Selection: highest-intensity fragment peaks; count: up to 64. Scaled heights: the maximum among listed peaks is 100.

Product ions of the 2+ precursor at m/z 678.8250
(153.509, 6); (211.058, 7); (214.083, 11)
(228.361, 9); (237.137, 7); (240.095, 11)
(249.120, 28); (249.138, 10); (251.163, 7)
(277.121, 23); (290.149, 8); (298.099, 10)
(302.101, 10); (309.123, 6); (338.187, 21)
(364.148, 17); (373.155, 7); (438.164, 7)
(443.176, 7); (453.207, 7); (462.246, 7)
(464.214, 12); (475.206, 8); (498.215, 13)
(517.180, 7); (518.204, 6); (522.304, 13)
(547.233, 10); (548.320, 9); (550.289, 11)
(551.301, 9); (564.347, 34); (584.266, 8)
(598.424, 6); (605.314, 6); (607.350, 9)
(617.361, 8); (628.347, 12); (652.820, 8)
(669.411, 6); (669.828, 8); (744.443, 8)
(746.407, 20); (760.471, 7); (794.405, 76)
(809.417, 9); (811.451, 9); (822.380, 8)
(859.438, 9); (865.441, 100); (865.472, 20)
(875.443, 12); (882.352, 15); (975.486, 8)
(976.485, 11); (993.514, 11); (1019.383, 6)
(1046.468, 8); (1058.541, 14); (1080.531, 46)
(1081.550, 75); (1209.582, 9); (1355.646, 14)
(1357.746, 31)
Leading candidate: FESQADDLIYR
Posterior probability: 99%
Formula: C60H89N15O21
Mass error: -0.2 ppm
Intensity explained: 42%
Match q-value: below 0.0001
From protein: AP-1 complex subunit gamma-1 (apl4, Q9UU81)
Species: Schizosaccharomyces pombe
Observed mass: 1355.635 Da
Annotation: {"249.120": "a2", "277.121": "b2", "302.101": "ADD internal", "338.187": "y2", "364.148": "b3", "564.347": "y4", "669.828": "p-H2O++", "794.405": "y6", "865.441": "y7", "975.486": "y8-H2O", "976.485": "y8-NH3", "993.514": "y8", "1080.531": "y9", "1209.582": "y10"}

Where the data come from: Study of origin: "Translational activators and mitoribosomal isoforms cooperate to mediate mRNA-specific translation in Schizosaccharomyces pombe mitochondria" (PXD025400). Species: Schizosaccharomyces pombe 927. The study identifies translational activators (Cbp7, Cbp8) and partners controlling Cytb and Cox1 synthesis in fission yeast mitochondria. cMyc-tagged Cbp7, Mrh5 and Ppr4 were immunoprecipitated from mitochondrial extracts, with an untagged wild type as control, and co-purifying proteins were identified by LC-MS/MS. Cleavage enzyme: trypsin. Acquired on timsTOF Pro.